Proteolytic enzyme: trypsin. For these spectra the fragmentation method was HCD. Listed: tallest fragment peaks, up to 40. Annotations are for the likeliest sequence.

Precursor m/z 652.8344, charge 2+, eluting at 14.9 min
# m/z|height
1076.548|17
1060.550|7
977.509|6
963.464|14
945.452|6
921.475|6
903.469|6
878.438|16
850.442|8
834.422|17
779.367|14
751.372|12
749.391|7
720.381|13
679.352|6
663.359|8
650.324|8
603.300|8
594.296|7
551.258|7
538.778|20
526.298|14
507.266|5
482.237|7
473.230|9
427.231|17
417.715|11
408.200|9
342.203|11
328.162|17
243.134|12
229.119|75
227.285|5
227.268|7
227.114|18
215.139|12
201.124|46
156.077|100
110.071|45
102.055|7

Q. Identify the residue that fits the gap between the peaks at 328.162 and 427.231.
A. Observed difference: 99.069. Matching residue: valine (V). Residue mass: 99.068.

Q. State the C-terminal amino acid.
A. It is histidine (H).

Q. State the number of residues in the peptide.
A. The peptide is 12 residues long.

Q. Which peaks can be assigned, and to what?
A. 156.077 is y1+ +H | 227.114 is y2+ +A | 328.162 is y3+ +T | 427.231 is y4+ +V | 526.298 is y5+ +V | 663.359 is y6+ +H | 720.381 is y7+ +G | 834.422 is y8+ +N | 417.715 is y8++ | 963.464 is y9+ +E | 482.237 is y9++ | 1076.548 is y10+ +L | 538.778 is y10++ | 603.300 is y11++ +E | 229.119 is b2+ +VE | 342.203 is b3+ +L | 779.367 is b7+ | 878.438 is b8+ +V | 977.509 is b9+ +V | 945.452 is y9-H2O+ | 473.230 is y9-H2O++ | 594.296 is y11-H2O++ | 1060.550 is b10-H2O+ | 201.124 is a2+ | 751.372 is a7+ | 850.442 is a8+ | 215.139 is internal EL-CO | 243.134 is internal EL | 408.200 is internal NGHV | 102.055 is immonium E | 110.071 is immonium H

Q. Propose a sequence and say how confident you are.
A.
1. VELENGHVVTAH - 99%

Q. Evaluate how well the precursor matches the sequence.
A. Error in ppm: +1.7 (calculated m/z 652.8333).

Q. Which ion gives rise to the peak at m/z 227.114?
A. Ion y2+ is the peak at m/z 227.114: the last 2 residues (AH), charge 1+.

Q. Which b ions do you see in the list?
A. b2, b3, b7, b8 and b9.

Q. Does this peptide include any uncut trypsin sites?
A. No.